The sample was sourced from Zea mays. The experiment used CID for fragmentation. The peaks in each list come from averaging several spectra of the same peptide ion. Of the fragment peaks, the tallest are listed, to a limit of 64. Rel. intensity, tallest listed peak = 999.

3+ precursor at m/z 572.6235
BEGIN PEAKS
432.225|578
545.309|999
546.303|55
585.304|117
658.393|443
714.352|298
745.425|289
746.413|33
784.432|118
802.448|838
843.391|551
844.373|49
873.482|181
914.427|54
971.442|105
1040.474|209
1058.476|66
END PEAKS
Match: KAAQADEEAGSLLQER (0.99)
Mods: none
Formula: C70H118N22O28
Monoisotopic mass: 1714.8486 Da
Matched intensity: 98%
Bond coverage: 8 of 15
Identified fragments:
* 432.225 = y3
* 545.309 = y4
* 546.303 = y4 13C
* 585.304 = b6
* 658.393 = y5
* 714.352 = b7
* 745.425 = y6
* 784.432 = y7-H2O
* 802.448 = y7
* 843.391 = b8
* 873.482 = y8
* 914.427 = b9
* 971.442 = b10
* 1040.474 = b11-H2O
* 1058.476 = b11